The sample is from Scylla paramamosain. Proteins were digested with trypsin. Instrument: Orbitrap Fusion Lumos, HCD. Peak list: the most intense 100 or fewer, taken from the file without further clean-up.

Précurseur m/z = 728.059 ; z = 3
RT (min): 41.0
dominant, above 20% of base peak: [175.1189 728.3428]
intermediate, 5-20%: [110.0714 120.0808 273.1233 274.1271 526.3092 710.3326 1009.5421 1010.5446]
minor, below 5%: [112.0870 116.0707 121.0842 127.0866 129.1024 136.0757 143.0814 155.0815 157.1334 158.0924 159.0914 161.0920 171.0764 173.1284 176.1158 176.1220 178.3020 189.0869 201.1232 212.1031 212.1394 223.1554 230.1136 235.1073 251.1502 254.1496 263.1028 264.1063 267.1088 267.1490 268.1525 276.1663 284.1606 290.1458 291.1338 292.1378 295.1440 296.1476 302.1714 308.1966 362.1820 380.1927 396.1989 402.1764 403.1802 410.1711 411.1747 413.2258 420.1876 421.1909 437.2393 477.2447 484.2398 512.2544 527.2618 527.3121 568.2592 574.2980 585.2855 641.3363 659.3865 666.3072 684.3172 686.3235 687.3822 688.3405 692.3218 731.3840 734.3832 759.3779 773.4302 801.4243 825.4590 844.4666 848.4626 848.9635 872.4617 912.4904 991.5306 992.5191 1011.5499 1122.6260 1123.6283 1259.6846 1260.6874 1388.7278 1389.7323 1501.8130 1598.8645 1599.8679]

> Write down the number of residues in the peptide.
The peptide has 21 residues.

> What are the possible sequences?
TSLAGGPPLEHLPSALDLHTR
Conf.: 99%
Also possible: none in contention

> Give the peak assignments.
175.1189 is y1, 276.1663 is y2, 413.2258 is y3, 526.3092 is y4, 641.3363 is y5, 825.4590 is y7, 912.4904 is y8, 1009.5421 is y9, 1122.6260 is y10, 1259.6846 is y11, 1388.7278 is y12, 1501.8130 is y13, 1598.8645 is y14, 848.4626 is y15²⁺, 189.0869 is b2, 302.1714 is b3, 158.0924 is y1-NH3, 396.1989 is y3-NH3, 991.5306 is y9-H2O, 992.5191 is y9-NH3, 171.0764 is b2-H2O, 284.1606 is b3-H2O, 161.0920 is a2, 127.0866 is internal-GP-CO, 155.0815 is internal-GP, 173.1284 is internal-SL-CO, 201.1232 is internal-SL, 212.1031 is internal-GGP, 223.1554 is internal-HL-CO, 251.1502 is internal-HL, 267.1088 is internal-EH, 308.1966 is internal-PPL, 362.1820 is internal-LEH-H2O, 380.1927 is internal-LEH, 437.2393 is internal-PPLE, 477.2447 is internal-PLEH, 484.2398 is internal-PSALD, 574.2980 is internal-PPLEH, 687.3822 is internal-PPLEHL, 110.0714 is imm(H), 112.0870 is imm(R-NH3), 176.1220 is y1 M+1, 527.3121 is y4 M+1, 848.9635 is y15²⁺ M+1, 1010.5446 is y9 M+1, 1011.5499 is y9 M+2, 1123.6283 is y10 M+1, 1260.6874 is y11 M+1, 1389.7323 is y12 M+1, 1599.8679 is y14 M+1

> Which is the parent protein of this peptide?
Chitin-binding type-4 domain-containing protein (O3P69_002488, A0AAW0UNA1), residues 202 to 222.

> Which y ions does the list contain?
y1, y2, y3, y4, y5, y7, y8, y9, y10, y11, y12, y13, y14 and y15.

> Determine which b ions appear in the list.
b2 and b3.